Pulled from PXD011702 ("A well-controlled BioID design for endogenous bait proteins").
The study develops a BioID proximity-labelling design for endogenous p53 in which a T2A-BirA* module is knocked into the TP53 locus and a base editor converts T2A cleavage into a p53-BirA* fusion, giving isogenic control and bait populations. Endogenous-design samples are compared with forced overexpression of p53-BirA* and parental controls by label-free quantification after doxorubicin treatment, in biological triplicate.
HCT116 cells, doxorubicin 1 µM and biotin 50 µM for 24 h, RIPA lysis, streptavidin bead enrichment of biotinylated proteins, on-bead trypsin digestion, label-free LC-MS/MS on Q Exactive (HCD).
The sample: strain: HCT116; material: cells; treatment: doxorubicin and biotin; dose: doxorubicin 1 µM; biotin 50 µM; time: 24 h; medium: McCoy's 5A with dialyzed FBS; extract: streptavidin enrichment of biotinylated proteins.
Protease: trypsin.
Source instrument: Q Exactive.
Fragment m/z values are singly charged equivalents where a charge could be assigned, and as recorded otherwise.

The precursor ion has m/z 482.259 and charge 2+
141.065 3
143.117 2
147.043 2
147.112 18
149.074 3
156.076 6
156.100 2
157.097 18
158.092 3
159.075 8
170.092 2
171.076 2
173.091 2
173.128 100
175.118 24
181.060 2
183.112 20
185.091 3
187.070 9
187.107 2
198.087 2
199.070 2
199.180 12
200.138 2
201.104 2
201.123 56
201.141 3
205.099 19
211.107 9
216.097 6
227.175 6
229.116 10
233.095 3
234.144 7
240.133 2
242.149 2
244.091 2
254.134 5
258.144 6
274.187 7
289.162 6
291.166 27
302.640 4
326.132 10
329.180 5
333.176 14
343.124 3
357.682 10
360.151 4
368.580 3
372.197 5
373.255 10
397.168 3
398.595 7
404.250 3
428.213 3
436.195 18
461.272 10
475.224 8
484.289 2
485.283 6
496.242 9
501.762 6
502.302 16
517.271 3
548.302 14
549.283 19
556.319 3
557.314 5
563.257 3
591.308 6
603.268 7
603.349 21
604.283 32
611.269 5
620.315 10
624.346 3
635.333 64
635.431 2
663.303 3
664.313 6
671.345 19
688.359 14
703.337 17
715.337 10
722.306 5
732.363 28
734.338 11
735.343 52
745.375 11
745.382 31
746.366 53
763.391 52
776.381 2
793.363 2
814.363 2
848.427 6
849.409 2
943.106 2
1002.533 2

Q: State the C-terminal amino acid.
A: K = lysine.

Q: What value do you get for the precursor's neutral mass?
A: Multiplying (m/z − 1.00728) by 2 gives a neutral mass of 962.503 Da.

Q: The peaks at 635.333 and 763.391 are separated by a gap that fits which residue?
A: Peak-to-peak difference 128.058; matches glutamine (Q), residue mass 128.059.

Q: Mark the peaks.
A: 147.112: y1, 234.144: y2, 291.166: y3, 404.250: y4, 461.272: y5, 548.302: y6, 635.333: y7, 763.391: y8, 201.123: b2, 329.180: b3, 745.382: y8-H2O, 746.366: y8-NH3, 183.112: b2-H2O, 173.128: a2, 198.087: internal QS-H2O, 216.097: internal QS, 240.133: internal SGI-H2O, 242.149: internal LQ, 258.144: internal SGI, 360.151: internal QSSG

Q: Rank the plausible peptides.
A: SLQSSGIGSK
Probability correct: 0.99
Other possibilities: none found

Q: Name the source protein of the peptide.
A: Stalled ribosome sensor GCN1 (GCN1, Q92616), residues 92 to 101.

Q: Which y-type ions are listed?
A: y1, y2, y3, y4, y5, y6, y7 and y8.

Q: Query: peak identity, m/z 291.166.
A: m/z 291.166 corresponds to y3, i.e. the last 3 residues (GSK), charge 1+.

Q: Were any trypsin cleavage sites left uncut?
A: No missed sites.